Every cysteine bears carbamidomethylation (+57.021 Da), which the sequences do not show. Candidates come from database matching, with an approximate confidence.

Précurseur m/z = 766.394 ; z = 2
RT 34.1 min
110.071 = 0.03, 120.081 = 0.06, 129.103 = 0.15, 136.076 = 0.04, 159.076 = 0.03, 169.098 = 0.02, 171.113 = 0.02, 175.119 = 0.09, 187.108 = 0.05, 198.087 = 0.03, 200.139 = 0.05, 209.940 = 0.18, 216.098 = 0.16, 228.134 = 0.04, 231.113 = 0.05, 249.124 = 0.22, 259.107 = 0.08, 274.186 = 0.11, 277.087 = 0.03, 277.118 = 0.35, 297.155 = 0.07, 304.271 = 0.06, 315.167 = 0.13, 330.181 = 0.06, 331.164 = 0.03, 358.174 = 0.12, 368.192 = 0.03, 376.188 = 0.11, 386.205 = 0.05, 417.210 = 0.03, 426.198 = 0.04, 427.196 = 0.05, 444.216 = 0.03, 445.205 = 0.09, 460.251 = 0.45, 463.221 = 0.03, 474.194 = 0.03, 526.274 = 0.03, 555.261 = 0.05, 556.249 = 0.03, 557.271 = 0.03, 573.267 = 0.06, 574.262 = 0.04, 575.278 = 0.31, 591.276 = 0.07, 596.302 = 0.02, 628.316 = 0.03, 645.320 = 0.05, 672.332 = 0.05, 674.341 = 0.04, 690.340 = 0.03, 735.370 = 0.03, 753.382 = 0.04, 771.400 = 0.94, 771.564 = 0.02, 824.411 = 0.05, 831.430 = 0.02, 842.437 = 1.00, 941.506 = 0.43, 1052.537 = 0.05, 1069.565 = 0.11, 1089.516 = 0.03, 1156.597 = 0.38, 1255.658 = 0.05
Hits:
1. EFVSQVAPVN[Deamidated]GEVR: high, 99%
PTMs: deamidation on N10; Formula: C67H106N18O23; Calculated monoisotopic mass: 1530.7678 Da; Share of listed intensity explained: 83%; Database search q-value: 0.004; Order taken from the database: E1-F2, G11-E12
Fragment assignments: 120.081 imm(F), 169.098 int. AP, 171.113 int. VA, 175.119 y1, 187.108 int. VS, 198.087 int. SQ-H2O, 200.139 int. QV-CO, 216.098 int. SQ, 228.134 int. QV, 249.124 a2, 259.107 b2-H2O, 274.186 y2, 277.118 b2, 297.155 int. VSQ-H2O, 315.167 int. VSQ, 358.174 b3-H2O, 376.188 b3, 386.205 y7^2+, 445.205 b4-H2O, 460.251 y4, 463.221 b4, 557.271 y5-H2O, 573.267 b5-H2O, 575.278 y5, 591.276 b5, 672.332 b6-H2O, 674.341 y6, 690.340 b6, 753.382 y7-H2O, 771.400 y7, 842.437 y8, 941.506 y9, 1052.537 y10-NH3, 1069.565 y10, 1156.597 y11, 1255.658 y12

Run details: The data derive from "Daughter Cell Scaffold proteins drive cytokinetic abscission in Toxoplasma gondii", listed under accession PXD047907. The sample was taken from Toxoplasma gondii GT1. Tachyzoite lysates immunoprecipitated with anti-HA (Protein A beads); inputs urea/trypsin digested, IPs digested with iST kit (Trypsin/LysC); nanoLC C18 90 min gradient on Q Exactive HF, DDA top20 HCD. Sample details: material: tachyzoites. The proteins were cleaved with trypsin.